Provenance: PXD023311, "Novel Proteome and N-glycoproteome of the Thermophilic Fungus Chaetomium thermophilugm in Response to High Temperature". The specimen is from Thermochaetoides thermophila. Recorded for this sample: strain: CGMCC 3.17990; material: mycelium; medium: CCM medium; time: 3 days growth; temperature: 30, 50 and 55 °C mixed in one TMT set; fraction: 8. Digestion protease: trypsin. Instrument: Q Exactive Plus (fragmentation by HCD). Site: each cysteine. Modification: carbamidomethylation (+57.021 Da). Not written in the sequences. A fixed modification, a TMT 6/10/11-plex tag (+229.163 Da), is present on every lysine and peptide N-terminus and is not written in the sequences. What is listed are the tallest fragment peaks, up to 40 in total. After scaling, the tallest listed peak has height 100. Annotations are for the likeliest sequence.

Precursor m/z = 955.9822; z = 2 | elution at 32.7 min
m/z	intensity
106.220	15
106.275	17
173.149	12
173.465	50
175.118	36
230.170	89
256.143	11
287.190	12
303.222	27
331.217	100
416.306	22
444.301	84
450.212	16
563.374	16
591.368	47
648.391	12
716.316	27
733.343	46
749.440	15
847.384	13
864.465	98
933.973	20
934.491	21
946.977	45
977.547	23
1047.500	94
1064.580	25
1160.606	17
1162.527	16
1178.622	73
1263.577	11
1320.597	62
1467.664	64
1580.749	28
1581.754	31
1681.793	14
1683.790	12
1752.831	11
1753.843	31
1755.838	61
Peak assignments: y1 = 175.118, whole tag = 230.170, a1 = 303.222, b1 = 331.217, a2 = 416.306, b2 = 444.301, y4 = 450.212, a3 = 563.374, b3 = 591.368, b4 = 648.391, y6-NH3 = 716.316, y6 = 733.343, b5 = 749.440, y7 = 847.384, b6 = 864.465, precursor-H2O++ = 946.977, b7 = 977.547, y9 = 1047.500, b8 = 1064.580, b9-H2O = 1160.606, y10 = 1162.527, b9 = 1178.622, y11 = 1263.577, y12 = 1320.597, y13 = 1467.664, y14 = 1580.749, y14 isotope = 1581.754
Best candidate: TLFGTDLSNPWGSMR (0.99)
Mods: only the fixed ones
Molecular formula: C82[13C]4H132N21[15N]O25S
Calculated mass: 1909.9559 Da
Intensity explained: 80%
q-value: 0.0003
From protein: Survival factor 1 (CTHT_0031420, G0S4L4)
Protein positions: 167-181
Protein's organism: Chaetomium thermophilum
Residues whose order the peaks leave open: P10-W11, G12-M14